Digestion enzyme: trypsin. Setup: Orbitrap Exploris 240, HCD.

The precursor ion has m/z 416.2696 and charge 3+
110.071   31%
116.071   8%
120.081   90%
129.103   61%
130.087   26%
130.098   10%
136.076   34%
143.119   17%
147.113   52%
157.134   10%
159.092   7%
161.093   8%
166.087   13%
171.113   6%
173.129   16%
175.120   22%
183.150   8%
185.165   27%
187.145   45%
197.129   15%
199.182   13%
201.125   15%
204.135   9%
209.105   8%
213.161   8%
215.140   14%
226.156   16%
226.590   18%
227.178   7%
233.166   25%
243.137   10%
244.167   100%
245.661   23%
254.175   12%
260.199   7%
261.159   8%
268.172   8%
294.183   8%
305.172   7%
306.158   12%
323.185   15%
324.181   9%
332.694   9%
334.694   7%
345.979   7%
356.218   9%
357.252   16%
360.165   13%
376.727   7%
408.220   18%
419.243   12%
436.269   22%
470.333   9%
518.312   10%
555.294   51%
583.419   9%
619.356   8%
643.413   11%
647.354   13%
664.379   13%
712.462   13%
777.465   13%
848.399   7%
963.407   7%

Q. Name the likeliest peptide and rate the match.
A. KGHLVEIILPK
Match confidence: 0.99

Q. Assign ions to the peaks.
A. 110.071: immonium H; 129.103: y1-H2O; 130.087: y1-NH3; 147.113: y1; 226.156: y2-H2O; 244.167: y2; 268.172: b5++; 305.172: b3-H2O; 306.158: b3-NH3; 323.185: b3; 324.181: b6-NH3++; 332.694: b6++; 356.218: internal-EII; 357.252: y3; 419.243: b4-NH3; 436.269: b4; 470.333: y4; 518.312: b5-NH3; 583.419: y5; 647.354: b6-NH3; 664.379: b6; 712.462: y6; 777.465: b7

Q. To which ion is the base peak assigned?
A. The annotation at m/z 244.167 is y2, which stands for the last 2 residues (PK), charge 1+.